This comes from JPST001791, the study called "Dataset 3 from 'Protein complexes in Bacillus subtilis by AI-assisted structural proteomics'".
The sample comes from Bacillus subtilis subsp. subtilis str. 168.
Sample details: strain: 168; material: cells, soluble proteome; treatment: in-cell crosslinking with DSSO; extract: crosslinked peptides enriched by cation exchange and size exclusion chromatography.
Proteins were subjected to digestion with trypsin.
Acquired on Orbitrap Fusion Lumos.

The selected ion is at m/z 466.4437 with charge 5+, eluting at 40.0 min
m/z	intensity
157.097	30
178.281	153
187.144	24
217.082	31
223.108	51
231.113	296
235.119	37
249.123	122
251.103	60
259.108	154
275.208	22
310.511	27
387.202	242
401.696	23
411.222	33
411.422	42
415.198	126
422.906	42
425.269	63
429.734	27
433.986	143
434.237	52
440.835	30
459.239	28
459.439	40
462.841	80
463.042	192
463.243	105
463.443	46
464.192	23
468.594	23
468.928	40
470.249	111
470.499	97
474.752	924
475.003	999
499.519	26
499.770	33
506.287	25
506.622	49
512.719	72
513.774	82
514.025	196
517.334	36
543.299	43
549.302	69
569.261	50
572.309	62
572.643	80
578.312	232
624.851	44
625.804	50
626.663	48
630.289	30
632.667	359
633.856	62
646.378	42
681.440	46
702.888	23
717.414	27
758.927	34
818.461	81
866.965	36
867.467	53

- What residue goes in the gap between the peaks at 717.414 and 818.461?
  The gap amounts to 101.047; the matching residue is threonine (T) at residue mass 101.048.

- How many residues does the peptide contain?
  20 residues in total.

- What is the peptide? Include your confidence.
  EFGVYSELHPHTLTAEEIKK
Confidence: almost certain

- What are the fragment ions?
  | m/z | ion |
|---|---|
| 632.667 | y(16)+++ |
| 578.312 | y(15)+++ |
| 463.042 | parent-NH3^5 |
| 259.108 | b(2)-H2O |
| 415.198 | b(4)-H2O |
| 249.123 | a(2) |
| 463.243 | parent-NH3^5 M+1 |
| 818.461 | y(7) |
| 462.841 | parent-H2O^5 |
| 549.302 | y(14)+++ |
| 633.856 | y(11)++ |
| 867.467 | y(15)++ M+1 |
| 463.443 | parent-NH3^5 M+2 |
| 624.851 | y(11)-H2O++ |
| 422.906 | y(11)+++ |
| 646.378 | y(5) |
| 411.422 | y(18)^5 M+1 |
| 866.965 | y(15)++ |
| 517.334 | y(4) |
| 758.927 | y(13)++ |
| 411.222 | y(18)^5 |
| 717.414 | y(6) |
| 506.287 | y(13)+++ |
| 468.594 | y(12)+++ |
| 275.208 | y(2) |